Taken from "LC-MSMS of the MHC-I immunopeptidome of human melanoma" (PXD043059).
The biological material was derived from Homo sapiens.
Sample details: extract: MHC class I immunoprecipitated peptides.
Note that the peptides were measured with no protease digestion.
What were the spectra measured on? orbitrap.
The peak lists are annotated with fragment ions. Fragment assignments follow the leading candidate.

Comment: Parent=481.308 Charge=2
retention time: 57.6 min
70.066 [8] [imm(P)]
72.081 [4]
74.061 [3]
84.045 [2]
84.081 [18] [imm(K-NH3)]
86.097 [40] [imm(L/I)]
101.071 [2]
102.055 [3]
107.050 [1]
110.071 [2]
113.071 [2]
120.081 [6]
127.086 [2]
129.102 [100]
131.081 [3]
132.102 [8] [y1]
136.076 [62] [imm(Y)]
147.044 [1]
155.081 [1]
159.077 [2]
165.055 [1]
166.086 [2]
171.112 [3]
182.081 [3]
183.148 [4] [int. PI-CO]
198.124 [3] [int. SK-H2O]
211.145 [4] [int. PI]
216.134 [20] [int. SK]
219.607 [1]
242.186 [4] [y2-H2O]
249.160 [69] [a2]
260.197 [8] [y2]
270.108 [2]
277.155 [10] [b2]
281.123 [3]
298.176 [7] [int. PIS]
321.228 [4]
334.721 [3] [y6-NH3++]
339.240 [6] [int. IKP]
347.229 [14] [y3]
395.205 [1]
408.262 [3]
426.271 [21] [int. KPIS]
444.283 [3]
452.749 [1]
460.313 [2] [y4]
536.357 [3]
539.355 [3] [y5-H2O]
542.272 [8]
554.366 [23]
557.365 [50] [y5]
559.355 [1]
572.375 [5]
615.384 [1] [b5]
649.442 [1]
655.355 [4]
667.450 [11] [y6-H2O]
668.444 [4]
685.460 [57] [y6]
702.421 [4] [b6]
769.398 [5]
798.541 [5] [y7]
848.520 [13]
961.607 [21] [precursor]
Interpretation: YIKPISKL 99%
Modified residues: none; Formula: C47H80N10O11; Calculated mass: 960.6008 Da; Explained intensity: 67%; Cleavages seen: 7 of 7; Organism: Homo sapiens; Order not fixed by the main ion series: none